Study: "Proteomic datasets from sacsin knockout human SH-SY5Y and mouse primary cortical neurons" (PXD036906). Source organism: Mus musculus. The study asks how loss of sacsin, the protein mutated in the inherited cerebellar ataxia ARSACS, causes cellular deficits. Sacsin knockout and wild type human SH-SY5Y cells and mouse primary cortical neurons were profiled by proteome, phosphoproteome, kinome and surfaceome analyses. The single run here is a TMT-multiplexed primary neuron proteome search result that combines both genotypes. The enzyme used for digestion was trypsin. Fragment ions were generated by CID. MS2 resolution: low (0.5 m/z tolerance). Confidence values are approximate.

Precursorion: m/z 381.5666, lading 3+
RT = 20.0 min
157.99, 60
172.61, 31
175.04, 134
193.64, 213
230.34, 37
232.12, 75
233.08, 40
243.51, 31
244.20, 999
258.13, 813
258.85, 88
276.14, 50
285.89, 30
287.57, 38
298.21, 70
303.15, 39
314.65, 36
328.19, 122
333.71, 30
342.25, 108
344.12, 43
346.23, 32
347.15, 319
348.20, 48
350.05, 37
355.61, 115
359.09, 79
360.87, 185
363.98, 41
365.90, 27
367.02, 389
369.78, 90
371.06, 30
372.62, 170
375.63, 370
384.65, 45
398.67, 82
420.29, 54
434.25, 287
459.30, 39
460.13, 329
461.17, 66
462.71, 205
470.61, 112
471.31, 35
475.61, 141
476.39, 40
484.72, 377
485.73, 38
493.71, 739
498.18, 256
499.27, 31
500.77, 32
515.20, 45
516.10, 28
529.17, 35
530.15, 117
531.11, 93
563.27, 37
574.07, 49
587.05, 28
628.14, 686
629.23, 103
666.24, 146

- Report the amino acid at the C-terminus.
  R (arginine).

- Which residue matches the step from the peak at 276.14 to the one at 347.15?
  Subtraction gives 71.01, which matches the residue mass of alanine (A) (71.04).

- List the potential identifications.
  [+229.1629]-REPALATR, very high

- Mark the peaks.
  258.13: b(2) 2+
628.14: y(6)
484.72: b(7) 2+
375.63: prec-H2O 3+
460.13: y(4)
347.15: y(3)
434.25: b(6) 2+
498.18: b(2)-NH3
193.64: b(1) 2+
475.61: b(7)-H2O 2+
175.04: y(1)
342.25: b(4) 2+
629.23: y(6) iso1
398.67: b(5) 2+
461.17: y(4) iso1
276.14: y(2)
515.20: b(2)
314.65: y(6) 2+
499.27: b(2)-NH3 iso1

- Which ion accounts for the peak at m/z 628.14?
  That peak, m/z 628.14, is y(6): the last 6 residues (PALATR), charge 1+.

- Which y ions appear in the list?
  y1, y2, y3, y4 and y6.

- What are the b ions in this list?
  b1, b2, b4, b5, b6 and b7.

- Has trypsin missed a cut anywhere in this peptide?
  1 missed, following R1.